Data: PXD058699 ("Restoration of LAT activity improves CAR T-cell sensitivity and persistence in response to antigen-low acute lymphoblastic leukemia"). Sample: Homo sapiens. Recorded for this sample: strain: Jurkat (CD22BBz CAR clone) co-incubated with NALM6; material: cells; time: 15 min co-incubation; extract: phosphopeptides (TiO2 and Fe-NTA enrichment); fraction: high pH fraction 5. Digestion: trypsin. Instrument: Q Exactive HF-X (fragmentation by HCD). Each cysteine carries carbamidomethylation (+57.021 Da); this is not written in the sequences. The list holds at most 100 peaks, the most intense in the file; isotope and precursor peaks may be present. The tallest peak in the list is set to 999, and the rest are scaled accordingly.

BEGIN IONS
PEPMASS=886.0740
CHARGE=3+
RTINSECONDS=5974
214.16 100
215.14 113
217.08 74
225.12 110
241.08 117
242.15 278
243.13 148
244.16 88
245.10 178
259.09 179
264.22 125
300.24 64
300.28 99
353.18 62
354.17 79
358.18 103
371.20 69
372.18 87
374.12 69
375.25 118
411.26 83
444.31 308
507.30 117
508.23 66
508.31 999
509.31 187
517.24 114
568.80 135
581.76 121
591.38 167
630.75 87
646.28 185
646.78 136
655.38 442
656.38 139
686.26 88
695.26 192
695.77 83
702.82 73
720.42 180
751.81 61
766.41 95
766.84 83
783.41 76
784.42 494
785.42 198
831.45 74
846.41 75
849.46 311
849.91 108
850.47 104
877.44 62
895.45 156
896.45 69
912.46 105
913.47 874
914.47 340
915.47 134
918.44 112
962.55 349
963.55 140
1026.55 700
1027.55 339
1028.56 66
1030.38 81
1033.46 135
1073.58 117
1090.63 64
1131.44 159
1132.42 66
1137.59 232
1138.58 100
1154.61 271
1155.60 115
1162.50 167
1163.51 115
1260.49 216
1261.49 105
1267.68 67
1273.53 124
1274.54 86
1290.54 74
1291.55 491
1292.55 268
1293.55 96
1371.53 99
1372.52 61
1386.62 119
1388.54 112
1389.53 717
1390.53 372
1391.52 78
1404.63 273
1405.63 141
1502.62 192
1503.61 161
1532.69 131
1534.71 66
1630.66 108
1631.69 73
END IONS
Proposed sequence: K(+4)ELS(ph)EESEDEELQLEEFPM(ox)LK(+4)
P(correct): 0.85
Lower-ranked matches: K(+4)ELSEES(ph)EDEELQLEEFPM(ox)LK(+4) (0.15)
Share of listed intensity explained: 86%; Bond coverage: 12 of 20; From protein: DnaJ homolog subfamily C member 2 (DNAJC2, Q99543); Taxon: Homo sapiens; Neutral mass: 2655.200 Da; Residues whose order the peaks leave open: K1-L3, S4-D9, L20-K21
Fragment matches (first sequence): y(4) 508.31; y(7) 913.47; b(11) 1389.53; y(8) 1026.55; y(6) 784.42; b(11)-98 1291.55; y(5) 655.38; b(11) isotope 1390.53; y(8)-64 962.55; y(7) isotope 914.47; y(8) isotope 1027.55; y(7)-64 849.46; y(4)-64 444.31; LQ internal 242.15; b(12)-98 1404.63; y(9) 1154.61; b(11)-98 isotope 1292.55; y(9)-17 1137.59; b(10) 1260.49; y(6) isotope 785.42; b(12) 1502.62; b(11)(2+) 695.26; y(4) isotope 509.31; b(11)-98(2+) 646.28; y(6)-64 720.42; EE internal 259.09; b(10)-98 1162.50; y(5)-64 591.38; b(12) isotope 1503.61; b(9) 1131.44; y(7)-18 895.45; EL internal 243.13; b(12)-98 isotope 1405.63; y(8)-64 isotope 963.55; y(5) isotope 656.38; b(11)-98(2+) isotope 646.78; b(9)-98 1033.46; y(9)-18(2+) 568.80; y(7) 2nd isotope 915.47; b(13)-98 1532.69; y(2) 264.22; b(10)-98(2+) 581.76; b(3) 375.25; EE-18 internal 241.08; b(10)-98 isotope 1163.51; b(9)-98(2+) 517.24; EL-28 internal 215.14; b(8)-98 918.44; EL-18 internal 225.12; b(13) 1630.66; b(10) isotope 1261.49; y(7)-64 isotope 850.47; PM(ox)L internal 358.18; LQ-28 internal 214.16; b(11)-18 1371.53; b(11)-98 2nd isotope 1293.55; y(6)-18 766.41; b(11)-18(2+) 686.26; b(2)-18 244.16; EEL internal 372.18; b(10)(2+) 630.75; b(13)-98(2+) 766.84; y(3) 411.26; EEL-18 internal 354.17; ES internal 217.08; b(12)-98(2+) 702.82; ELQ internal 371.20; EDE internal 374.12; y(7)-18 isotope 896.45; y(10) 1267.68; y(8) 2nd isotope 1028.56; ELQ-18 internal 353.18; b(12)(2+) 751.81